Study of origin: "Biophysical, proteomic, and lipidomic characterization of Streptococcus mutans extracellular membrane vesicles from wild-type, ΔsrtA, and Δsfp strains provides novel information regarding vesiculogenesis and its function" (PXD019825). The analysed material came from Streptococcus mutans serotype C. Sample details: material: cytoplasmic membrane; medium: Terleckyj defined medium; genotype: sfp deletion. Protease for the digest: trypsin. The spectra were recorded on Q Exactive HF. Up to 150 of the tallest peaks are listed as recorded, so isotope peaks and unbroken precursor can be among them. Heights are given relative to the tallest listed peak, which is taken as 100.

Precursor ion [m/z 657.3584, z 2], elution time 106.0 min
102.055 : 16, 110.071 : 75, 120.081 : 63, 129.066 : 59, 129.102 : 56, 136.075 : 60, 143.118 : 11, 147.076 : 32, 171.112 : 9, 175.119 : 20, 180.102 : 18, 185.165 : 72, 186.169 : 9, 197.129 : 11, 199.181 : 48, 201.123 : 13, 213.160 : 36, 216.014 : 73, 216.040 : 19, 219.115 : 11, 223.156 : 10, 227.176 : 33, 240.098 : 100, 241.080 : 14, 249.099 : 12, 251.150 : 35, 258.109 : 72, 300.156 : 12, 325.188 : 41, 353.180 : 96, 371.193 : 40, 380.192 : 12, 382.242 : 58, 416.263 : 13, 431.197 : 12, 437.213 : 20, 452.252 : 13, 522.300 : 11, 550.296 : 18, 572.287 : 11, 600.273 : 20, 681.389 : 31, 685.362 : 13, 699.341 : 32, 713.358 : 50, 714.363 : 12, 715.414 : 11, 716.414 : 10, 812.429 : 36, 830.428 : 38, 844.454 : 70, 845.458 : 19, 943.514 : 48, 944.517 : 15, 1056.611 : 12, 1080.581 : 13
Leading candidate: EQLVYGLEHLL
How sure: 0.99
Chemical formula: C61H96N14O18; Precursor error: -0.3 ppm; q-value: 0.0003; Species: Streptococcus mutans; Order taken from the database: E1-Q2, G6-E8, H9-L11
Identified fragments: b2-18 at 240.098; b3-18 at 353.180; imm H at 110.071; int. LV-28 at 185.165; b2 at 258.109; y7 at 844.454; imm Y at 136.075; y3 at 382.242; y8 at 943.514; b3 at 371.193; int. LV at 213.160; int. HL at 251.150; y2-18 at 227.176; y6 at 681.389; int. GLEH at 437.213; y7 isotope at 845.458; a1 at 102.055; y8 isotope at 944.517; b2-17 at 241.080; b4-18 at 452.252; y9 at 1056.611; int. LEH at 380.192; int. GLE at 300.156; int. GL-28 at 143.118; int. HL-28 at 223.156; int. GL at 171.112; int. LV-28 isotope at 186.169